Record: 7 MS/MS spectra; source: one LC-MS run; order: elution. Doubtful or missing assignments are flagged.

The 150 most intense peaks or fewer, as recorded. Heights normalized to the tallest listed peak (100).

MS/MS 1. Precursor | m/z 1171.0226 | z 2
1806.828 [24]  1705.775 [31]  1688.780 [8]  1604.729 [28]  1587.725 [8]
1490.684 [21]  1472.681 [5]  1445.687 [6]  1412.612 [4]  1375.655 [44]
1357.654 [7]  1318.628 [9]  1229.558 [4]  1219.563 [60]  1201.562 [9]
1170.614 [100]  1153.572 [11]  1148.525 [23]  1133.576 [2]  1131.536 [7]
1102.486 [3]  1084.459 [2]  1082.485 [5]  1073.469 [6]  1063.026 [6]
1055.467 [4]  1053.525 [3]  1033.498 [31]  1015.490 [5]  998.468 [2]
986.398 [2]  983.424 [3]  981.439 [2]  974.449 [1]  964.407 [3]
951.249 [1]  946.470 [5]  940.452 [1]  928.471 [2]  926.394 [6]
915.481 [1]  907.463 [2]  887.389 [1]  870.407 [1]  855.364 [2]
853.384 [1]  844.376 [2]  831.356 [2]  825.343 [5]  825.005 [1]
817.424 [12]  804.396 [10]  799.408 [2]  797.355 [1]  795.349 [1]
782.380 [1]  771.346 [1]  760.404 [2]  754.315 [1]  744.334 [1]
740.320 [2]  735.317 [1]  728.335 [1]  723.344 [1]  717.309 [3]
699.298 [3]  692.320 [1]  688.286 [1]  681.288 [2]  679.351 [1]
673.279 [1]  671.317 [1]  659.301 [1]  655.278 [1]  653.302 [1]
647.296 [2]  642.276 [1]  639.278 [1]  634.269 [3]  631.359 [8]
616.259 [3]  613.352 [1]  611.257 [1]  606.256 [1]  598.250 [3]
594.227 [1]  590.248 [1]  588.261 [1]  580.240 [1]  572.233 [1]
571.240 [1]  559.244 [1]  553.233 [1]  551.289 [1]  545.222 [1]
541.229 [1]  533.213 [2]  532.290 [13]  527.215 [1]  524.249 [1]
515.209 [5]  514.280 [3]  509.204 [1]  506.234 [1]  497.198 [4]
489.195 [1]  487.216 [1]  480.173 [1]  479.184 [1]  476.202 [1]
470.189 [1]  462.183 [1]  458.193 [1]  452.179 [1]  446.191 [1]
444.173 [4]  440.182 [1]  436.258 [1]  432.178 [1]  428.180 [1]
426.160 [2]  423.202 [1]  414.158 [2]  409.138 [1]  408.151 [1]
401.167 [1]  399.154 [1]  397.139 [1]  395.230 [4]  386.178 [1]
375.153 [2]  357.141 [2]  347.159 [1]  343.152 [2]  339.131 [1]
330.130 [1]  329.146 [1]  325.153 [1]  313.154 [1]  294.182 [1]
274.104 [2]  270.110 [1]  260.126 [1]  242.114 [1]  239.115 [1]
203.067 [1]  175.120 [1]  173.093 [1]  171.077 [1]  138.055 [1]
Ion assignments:
294.182	y2
395.230	y3
532.290	y4
631.359	y5
760.404	y6
817.424	y7
946.470	y8
1033.498	y9
1148.525	y10
1219.563	y11
1318.628	y12
1375.655	y13
1490.684	y14
1604.729	y15
1705.775	y16
853.384	y16^2
1806.828	y17
203.067	b2
274.104	b3
375.153	b4
462.183	b5
634.269	b7
735.317	b8
514.280	y4-H2O
613.352	y5-H2O
799.408	y7-H2O
1015.490	y9-H2O
1201.562	y11-H2O
1357.654	y13-H2O
1472.681	y14-H2O
357.141	b4-H2O
444.173	b5-H2O
515.209	b6-H2O
616.259	b7-H2O
717.309	b8-H2O
831.356	b9-H2O
347.159	a4
173.093	int AT
239.115	int HT
242.114	int ATS-H2O
260.126	int ATS
423.202	int GEVH
Putative IDs: {"SDATSATTNDGVADSEGEVHTFK isolated at M+2": "99%"}
Modified residues: none
Monoisotopic mass: 2338.0197 Da
Matched intensity: 56%
Bond coverage: 20 of 22
From protein: Heat shock protein 90, putative (BN1205_014980, A0A0F7UMP6)
Residues: 142-164

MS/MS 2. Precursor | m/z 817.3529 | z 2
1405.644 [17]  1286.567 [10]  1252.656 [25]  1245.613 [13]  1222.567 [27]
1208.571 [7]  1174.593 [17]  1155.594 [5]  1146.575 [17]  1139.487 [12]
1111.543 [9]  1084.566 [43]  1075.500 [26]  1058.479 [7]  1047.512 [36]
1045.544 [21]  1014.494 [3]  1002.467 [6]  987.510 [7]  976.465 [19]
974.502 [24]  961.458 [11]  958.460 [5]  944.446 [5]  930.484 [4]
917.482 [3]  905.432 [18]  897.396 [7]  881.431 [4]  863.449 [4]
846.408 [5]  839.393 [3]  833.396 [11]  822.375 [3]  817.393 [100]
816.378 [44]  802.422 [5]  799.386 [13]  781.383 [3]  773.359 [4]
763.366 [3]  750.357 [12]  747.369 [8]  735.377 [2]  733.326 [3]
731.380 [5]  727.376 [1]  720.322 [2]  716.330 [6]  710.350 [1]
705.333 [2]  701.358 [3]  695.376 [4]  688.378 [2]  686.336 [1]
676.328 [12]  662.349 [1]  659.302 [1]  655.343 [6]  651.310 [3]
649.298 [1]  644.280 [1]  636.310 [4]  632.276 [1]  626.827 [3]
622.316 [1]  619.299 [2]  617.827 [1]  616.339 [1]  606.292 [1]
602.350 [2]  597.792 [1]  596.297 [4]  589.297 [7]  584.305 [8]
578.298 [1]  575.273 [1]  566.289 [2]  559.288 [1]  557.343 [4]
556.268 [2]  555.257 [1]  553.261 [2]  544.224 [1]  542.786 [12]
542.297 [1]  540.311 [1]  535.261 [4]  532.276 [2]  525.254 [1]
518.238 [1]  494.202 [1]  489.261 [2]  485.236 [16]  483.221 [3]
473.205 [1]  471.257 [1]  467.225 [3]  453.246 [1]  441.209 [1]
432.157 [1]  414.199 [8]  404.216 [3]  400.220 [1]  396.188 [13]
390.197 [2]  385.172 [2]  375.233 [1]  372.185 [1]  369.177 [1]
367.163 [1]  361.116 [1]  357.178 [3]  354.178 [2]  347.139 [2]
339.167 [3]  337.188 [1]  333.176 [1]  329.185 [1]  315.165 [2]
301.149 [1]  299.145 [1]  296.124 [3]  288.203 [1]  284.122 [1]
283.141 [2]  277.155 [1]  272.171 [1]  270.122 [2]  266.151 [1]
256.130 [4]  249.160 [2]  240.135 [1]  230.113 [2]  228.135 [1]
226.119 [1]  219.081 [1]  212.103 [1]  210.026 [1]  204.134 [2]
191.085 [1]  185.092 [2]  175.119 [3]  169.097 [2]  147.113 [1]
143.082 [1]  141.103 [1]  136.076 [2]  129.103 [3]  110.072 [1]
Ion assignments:
175.119	y1
288.203	y2
375.233	y3
535.261	y4
636.310	y5
750.357	y6
897.396	y7
1139.487	y9
1286.567	y10
219.081	b2
347.139	b3
494.202	b4
518.238	y4-NH3
619.299	y5-NH3
733.326	y6-NH3
367.163	y6-NH3^2
833.396	y7-CH4SO
961.458	y8-CH4SO
1075.500	y9-CH4SO
1222.567	y10-CH4SO
191.085	a2
Putative IDs: {"SMQFNQM(ox)NTC(cam)SLR isolated at M+1": "80%"}

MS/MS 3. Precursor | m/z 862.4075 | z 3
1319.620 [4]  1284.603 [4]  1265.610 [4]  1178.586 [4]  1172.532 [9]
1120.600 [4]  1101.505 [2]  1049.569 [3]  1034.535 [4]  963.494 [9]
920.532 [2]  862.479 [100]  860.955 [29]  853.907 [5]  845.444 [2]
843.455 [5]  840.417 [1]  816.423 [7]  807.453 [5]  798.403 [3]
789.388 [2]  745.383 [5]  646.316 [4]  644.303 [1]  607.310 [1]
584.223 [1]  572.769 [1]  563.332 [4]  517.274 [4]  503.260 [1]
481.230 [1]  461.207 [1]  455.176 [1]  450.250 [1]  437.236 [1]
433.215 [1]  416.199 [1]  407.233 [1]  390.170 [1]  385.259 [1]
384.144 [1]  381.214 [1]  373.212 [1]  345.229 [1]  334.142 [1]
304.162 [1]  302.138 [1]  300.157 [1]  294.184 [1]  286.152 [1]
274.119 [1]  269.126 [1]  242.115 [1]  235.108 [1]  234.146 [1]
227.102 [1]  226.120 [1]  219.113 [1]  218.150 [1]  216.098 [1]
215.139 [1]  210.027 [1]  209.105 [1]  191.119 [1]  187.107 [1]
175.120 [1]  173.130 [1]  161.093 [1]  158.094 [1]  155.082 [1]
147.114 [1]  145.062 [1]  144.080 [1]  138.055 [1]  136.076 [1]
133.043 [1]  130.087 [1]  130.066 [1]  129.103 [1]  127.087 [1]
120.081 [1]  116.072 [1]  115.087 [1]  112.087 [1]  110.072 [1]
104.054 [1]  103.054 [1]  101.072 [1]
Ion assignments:
175.120	y1
517.274	y5
646.316	y6
745.383	y7
816.423	y8
963.494	y9
1034.535	y10
1178.586	y12
1265.610	y13
503.260	b5
1101.505	b11
1172.532	b12
1319.620	b13
158.094	y1-NH3
798.403	y8-H2O
242.115	b3-H2O
161.093	a2
145.062	int SG
191.119	int AF-CO
216.098	int SGA
219.113	int AF
226.120	int PQ
227.102	int EP
235.108	int FS
300.157	int AVE
101.072	imm. Q
112.087	imm. R-NH3
120.081	imm. F
Putative IDs: {"STASRPQNDSGAFSGSAFAVEPTSGR isolated at M+1": "90%"}
Modified residues: none
Monoisotopic mass: 2583.1950 Da
Matched intensity: 26%
Bond coverage: 12 of 25
From protein: Uncharacterized protein (BN1205_057180, B9QJ14)
Residues: 708-733

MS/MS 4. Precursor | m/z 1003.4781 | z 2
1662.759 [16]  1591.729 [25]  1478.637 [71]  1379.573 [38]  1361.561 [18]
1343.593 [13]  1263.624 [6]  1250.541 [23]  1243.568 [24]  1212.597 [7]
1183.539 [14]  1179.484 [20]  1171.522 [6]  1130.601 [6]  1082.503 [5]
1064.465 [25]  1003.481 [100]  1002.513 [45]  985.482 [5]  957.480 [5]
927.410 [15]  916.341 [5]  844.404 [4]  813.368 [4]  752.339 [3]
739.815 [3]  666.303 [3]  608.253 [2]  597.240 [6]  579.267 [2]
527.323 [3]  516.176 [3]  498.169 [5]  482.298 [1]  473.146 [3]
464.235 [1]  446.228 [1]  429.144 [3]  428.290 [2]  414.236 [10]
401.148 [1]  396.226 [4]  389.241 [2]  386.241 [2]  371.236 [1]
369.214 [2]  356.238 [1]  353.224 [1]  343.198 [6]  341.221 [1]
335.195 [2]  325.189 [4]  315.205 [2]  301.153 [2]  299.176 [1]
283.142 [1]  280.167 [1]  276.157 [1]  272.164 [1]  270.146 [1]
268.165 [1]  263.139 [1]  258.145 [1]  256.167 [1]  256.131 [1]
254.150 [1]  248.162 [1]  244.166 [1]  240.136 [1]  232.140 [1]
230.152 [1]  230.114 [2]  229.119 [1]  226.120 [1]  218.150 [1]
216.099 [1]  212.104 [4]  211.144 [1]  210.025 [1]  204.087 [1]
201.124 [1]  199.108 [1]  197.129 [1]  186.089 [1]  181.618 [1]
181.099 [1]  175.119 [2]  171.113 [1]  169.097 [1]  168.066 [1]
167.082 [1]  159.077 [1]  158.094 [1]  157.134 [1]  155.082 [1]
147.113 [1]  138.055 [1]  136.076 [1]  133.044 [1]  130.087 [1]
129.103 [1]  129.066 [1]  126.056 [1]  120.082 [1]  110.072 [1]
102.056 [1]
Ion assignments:
147.113	y1
248.162	y2
335.195	y3
464.235	y4
579.267	y5
813.368	y7
927.410	y8
1064.465	y9
1179.484	y10
1250.541	y11
1379.573	y12
1478.637	y13
739.815	y13^2
1591.729	y14
1662.759	y15
159.077	b2
230.114	b3
343.198	b4
414.236	b5
527.323	b6
1263.624	b13
129.103	y1-H2O
130.087	y1-NH3
230.152	y2-H2O
446.228	y4-H2O
1361.561	y12-H2O
212.104	b3-H2O
325.189	b4-H2O
396.226	b5-H2O
315.205	a4
386.241	a5
158.094	int NA-CO
186.089	int NA
201.124	int VE-CO
229.119	int VE
256.167	int ALA
102.056	imm. E
110.072	imm. H
136.076	imm. Y
Putative IDs: {"ASALAIVEADHNAYDESTK isolated at M+1": "99%"}
Modified residues: none
Monoisotopic mass: 2003.9436 Da
Matched intensity: 51%
Bond coverage: 17 of 18
From protein: Putative splicing factor 3b, subunit 3 (BN1205_024620, B9PGZ9)
Residues: 814-832

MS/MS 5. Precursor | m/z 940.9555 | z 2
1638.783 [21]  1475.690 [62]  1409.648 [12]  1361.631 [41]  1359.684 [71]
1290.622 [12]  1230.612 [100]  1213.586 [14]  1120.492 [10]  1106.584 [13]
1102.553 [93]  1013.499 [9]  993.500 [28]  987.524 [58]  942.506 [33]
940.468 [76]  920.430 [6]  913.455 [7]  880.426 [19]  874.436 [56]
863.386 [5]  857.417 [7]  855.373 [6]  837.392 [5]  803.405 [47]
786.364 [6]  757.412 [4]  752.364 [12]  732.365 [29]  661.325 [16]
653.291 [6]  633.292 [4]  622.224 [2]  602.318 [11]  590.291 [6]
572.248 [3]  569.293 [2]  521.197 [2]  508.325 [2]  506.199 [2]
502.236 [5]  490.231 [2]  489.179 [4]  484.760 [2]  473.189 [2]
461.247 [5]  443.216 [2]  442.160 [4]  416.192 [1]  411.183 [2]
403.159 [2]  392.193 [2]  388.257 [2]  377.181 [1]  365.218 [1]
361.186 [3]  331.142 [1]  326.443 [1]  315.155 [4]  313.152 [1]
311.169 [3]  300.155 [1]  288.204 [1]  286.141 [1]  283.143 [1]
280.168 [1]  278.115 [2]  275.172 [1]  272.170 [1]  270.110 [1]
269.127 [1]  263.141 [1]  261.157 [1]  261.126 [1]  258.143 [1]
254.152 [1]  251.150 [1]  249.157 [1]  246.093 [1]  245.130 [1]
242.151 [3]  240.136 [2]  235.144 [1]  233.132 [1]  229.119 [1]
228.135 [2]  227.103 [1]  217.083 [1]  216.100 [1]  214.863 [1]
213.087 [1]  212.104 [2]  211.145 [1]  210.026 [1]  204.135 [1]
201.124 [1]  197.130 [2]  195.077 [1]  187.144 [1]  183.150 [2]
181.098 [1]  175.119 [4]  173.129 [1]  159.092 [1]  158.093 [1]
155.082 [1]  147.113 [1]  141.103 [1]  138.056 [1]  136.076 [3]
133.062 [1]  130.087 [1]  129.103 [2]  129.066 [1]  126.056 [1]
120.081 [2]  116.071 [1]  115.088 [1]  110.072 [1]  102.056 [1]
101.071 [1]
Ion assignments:
175.119	y1
461.247	y4
590.291	y5
661.325	y6
732.365	y7
803.405	y8
874.436	y9
987.524	y10
1102.553	y11
1230.612	y12
1475.690	y14
242.151	b3
1290.622	b13
158.093	y1-NH3
857.417	y9-NH3
1213.586	y12-NH3
502.236	b5-NH3
115.088	a2
201.124	int DL-CO
229.119	int DL
235.144	int VY-CO
246.093	int NM
263.141	int VY
278.115	int YN
300.155	int DLA
377.181	int VYN
489.179	int NMQD
101.071	imm. Q
102.056	imm. E
136.076	imm. Y
Putative IDs: {"AAVYNMQDLAAAAENATR isolated at M+1": "99%"}
Modified residues: none
Monoisotopic mass: 1878.8894 Da
Matched intensity: 52%
Bond coverage: 12 of 17
From protein: Putative transmembrane protein (BN1205_069710, B9Q3H0)
Residues: 248-265

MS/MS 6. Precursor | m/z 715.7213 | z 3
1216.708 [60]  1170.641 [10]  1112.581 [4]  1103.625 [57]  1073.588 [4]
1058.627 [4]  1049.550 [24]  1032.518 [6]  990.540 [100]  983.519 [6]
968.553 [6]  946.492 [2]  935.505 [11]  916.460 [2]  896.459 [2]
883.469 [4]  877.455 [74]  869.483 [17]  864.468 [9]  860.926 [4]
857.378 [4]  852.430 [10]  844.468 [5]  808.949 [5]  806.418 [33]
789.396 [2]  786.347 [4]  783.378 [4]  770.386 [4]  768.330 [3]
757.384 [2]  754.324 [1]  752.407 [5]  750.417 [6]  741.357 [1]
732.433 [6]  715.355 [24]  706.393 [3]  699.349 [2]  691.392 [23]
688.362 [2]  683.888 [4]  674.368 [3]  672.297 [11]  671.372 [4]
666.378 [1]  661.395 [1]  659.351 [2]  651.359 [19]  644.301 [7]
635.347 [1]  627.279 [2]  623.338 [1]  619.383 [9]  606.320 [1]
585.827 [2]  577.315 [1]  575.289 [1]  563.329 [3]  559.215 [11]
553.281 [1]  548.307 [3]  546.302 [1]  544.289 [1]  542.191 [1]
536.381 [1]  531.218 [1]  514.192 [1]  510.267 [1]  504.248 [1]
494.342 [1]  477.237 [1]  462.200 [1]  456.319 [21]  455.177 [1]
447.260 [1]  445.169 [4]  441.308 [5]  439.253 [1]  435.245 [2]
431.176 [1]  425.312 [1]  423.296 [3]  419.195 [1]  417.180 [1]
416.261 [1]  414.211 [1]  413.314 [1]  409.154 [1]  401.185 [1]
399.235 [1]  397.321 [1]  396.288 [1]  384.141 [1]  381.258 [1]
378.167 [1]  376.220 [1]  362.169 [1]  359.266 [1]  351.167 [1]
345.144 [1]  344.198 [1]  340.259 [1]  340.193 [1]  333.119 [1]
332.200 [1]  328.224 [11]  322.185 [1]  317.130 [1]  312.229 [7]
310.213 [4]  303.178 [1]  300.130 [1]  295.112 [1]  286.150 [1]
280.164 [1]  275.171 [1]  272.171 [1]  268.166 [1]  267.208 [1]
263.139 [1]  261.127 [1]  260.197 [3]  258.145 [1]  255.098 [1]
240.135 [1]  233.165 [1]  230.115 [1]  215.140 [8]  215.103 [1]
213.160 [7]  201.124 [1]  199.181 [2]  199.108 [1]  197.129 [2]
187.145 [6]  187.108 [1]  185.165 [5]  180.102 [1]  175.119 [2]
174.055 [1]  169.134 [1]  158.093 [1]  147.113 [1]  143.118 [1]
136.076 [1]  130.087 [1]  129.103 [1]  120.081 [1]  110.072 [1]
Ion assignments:
147.113	y1
260.197	y2
359.266	y3
456.319	y4
619.383	y5
750.417	y6
864.468	y7
935.505	y8
1049.550	y9
860.926	y14^2
213.160	b2
312.229	b3
425.312	b4
869.483	b7
983.519	b8
129.103	y1-H2O
130.087	y1-NH3
1032.518	y9-NH3
185.165	a2
397.321	a4
136.076	imm. Y
Putative IDs: {"LVVLPEW(diox)NINANMYPVLK": "85%"}
Modified residues: dioxidation on W7
Monoisotopic mass: 2144.1340 Da
Matched intensity: 18%
Bond coverage: 14 of 17

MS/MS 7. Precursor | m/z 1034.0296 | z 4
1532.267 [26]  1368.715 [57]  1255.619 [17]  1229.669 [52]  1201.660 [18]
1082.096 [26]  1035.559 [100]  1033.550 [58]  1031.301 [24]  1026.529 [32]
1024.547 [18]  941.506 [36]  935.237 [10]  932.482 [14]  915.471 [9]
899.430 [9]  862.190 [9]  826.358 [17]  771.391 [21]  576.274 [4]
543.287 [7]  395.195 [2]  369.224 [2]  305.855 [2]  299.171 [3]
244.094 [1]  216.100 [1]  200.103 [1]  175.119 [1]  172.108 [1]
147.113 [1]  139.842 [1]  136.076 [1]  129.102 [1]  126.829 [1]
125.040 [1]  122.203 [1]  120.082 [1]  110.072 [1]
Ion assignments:
175.119	y1
369.224	y3
543.287	y5
771.391	y7
941.506	y9
1255.619	y12
1368.715	y13
1024.547	y20^2
1229.669	y24^2
200.103	b2
299.171	b3
172.108	a2
216.100	int SQ
244.094	int NE
110.072	imm. H
120.082	imm. F
136.076	imm. Y
Putative IDs: {"QAVSQYQQHVFNEDPSLLASISAHLLQADGLLDSSPPR isolated at M+1": "80%"}

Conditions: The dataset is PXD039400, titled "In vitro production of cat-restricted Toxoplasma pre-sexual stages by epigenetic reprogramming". Species in the dataset: Homo sapiens and Toxoplasma gondii RH. The sample: strain: RH AP2XII-1 mAID / AP2XI-2 mAID; material: infected human foreskin fibroblast cells; genotype: AP2XII-1 and AP2XI-2 conditional double knockdown (auxin-inducible degron); treatment: indole-3-acetic acid (AP2 depletion); time: 48 h; medium: DMEM with 10% fetal bovine serum. Proteins were proteolysed with trypsin. Source instrument: Q Exactive HF.